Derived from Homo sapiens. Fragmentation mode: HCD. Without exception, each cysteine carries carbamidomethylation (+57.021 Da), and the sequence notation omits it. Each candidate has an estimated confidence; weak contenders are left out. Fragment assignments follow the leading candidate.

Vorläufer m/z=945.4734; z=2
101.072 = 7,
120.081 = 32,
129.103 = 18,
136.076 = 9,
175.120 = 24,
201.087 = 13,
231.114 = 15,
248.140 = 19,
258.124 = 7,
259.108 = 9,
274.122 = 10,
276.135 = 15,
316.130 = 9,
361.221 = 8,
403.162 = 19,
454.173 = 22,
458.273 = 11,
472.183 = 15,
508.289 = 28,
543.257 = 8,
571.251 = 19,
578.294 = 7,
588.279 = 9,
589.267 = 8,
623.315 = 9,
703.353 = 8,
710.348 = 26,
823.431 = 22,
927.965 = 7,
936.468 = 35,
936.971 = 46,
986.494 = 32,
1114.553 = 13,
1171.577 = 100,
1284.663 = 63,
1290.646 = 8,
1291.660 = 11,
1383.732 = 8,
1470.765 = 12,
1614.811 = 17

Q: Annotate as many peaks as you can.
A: y1 (175.12), y3 (361.22), y4 (508.29), y5 (623.32), y6 (710.35), y7 (823.43), y8 (986.49), y9 (1114.55), y10 (1171.58), y11 (1284.66), y12 (1383.73), y13 (1470.77), y15 (1614.81), b2 (276.14), b2-18 (258.12), b2-17 (259.11), b3-17 (316.13), b4-17 (403.16), b6-18 (588.28), b6-17 (589.27), a1 (101.07), a2 (248.14), p-18^2 (936.47), p-17^2 (936.97), immonium F (120.08), immonium Y (136.08)

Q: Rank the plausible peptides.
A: QFGSSVLGQYISDFSVR
Chance of being right: 99%
Other candidates: none

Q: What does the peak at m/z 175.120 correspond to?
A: It is y1 at m/z 175.120: the last residue (R), charge 1+.

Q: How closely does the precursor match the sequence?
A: The deviation from the calculated m/z of 945.4732 is +0.2 ppm.

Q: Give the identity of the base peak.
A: The ion y10 accounts for m/z 1171.577: the last 10 residues (GQYISDFSVR), charge 1+.

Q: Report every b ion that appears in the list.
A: b2.